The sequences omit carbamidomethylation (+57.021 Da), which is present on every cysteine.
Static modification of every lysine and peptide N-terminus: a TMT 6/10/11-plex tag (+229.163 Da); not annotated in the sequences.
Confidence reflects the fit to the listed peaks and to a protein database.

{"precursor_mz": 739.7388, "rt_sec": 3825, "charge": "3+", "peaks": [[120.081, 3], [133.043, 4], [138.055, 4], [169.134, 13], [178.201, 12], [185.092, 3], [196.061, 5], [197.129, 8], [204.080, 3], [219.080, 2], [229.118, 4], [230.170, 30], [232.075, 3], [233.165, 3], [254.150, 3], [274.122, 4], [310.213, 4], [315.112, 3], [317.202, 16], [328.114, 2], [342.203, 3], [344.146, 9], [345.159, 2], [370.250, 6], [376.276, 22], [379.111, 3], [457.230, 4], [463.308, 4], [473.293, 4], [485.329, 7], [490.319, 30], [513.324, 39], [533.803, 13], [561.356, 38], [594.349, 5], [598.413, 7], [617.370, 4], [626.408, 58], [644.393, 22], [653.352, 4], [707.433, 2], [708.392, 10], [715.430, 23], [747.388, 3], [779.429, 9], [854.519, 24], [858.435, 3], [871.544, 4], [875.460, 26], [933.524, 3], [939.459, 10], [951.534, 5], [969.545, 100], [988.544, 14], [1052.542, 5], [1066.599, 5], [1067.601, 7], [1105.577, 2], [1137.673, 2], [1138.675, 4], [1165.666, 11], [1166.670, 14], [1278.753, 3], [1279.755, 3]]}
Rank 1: SPVLLDDPVLCAM[+15.9949]ANK (firm)
Modified residues: oxidation on M13
Elemental formula: C91[13C]8H167N21[15N]2O29S2
Calculated mass: 2216.1951 Da
Intensity explained: 87%
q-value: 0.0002
From protein: 3-alpha-hydroxysteroid dehydrogenase type 1 (Akr1c14, Q91WT7)
Residues: 232-247
Explained peaks:
| m/z | ion |
|---|---|
| 133.043 | imm. C(cam) |
| 169.134 | internal PV-CO |
| 197.129 | internal PV |
| 204.080 | internal CA-CO |
| 219.080 | internal AM[+15.9949] |
| 229.118 | internal LD |
| 230.170 | cleaved tag |
| 232.075 | internal CA |
| 274.122 | internal LC |
| 310.213 | internal PVL |
| 317.202 | b_1 |
| 328.114 | internal DDP |
| 342.203 | internal LLD |
| 344.146 | internal LDD |
| 345.159 | internal LCA |
| 376.276 | y_1 |
| 379.111 | internal CAM[+15.9949] |
| 457.230 | internal LLDD |
| 473.293 | y_2-NH3 |
| 485.329 | a_3 |
| 490.319 | y_2 |
| 513.324 | b_3 |
| 561.356 | y_3 |
| 598.413 | a_4 |
| 626.408 | b_4 |
| 644.393 | y_4-CH4SO |
| 653.352 | internal PVLLDD |
| 708.392 | y_4 |
| 715.430 | y_5-CH4SO |
| 779.429 | y_5 |
| 854.519 | b_6 |
| 875.460 | y_6-CH4SO |
| 939.459 | y_6 |
| 951.534 | b_7-H2O |
| 969.545 | b_7 |
| 988.544 | y_7-CH4SO |
| 1052.542 | y_7 |
| 1066.599 | b_8 |
| 1067.601 | b_8 iso1 |
| 1137.673 | a_9 |
| 1165.666 | b_9 |
| 1166.670 | b_9 iso1 |
| 1278.753 | b_10 |
| 1279.755 | b_10 iso1 |

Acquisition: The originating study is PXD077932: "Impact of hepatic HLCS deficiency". Biological source: Mus musculus. The sample: run type: fraction series; material: liver; genotype: Hlcs floxed; time: 24 h fasted; tmt mix: eGFP-injected control and iCre-injected Hlcs liver knockout; fraction: 4. Digestion protease: trypsin. Note that the data were acquired on Orbitrap Fusion Lumos with HCD fragmentation.